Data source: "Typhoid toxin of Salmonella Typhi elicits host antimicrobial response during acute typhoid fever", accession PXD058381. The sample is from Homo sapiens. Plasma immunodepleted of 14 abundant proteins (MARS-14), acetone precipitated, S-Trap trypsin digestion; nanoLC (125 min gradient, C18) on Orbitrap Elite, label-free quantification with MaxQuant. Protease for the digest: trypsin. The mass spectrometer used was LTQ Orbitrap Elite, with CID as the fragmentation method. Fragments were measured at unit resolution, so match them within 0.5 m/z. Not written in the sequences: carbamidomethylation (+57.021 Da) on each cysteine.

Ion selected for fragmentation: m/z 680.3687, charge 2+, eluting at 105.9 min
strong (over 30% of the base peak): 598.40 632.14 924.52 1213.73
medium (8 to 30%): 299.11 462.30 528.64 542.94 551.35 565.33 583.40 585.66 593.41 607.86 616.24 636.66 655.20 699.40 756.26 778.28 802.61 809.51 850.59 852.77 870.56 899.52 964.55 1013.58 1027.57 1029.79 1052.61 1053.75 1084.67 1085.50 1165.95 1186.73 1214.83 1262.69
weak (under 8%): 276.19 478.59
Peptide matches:
#1 PPLKDFSLWEK (firm)
Mods: none; Formula: C66H98N14O17; Precursor error: -0.4 ppm; Bonds covered: 8 of 10; Source protein: Apolipoprotein B-100 (APOB, P04114); Precursor neutral mass: 1358.723 Da; Specificity: one end was not made by the enzyme; Order taken from the database: F6-L8
Interpreted peaks: 632.14 is y(10)^2+; 924.52 is y(7); 1213.73 is b(10); 598.40 is b(10)-18^2+; 1084.67 is b(9); 462.30 is y(3); 551.35 is b(5); 1262.69 is y(10); 1214.83 is b(10) M+1; 1052.61 is y(8); 809.51 is y(6); 542.94 is b(9)^2+; 1053.75 is y(8) M+1; 583.40 is y(9)^2+; 870.56 is a(8); 276.19 is y(2)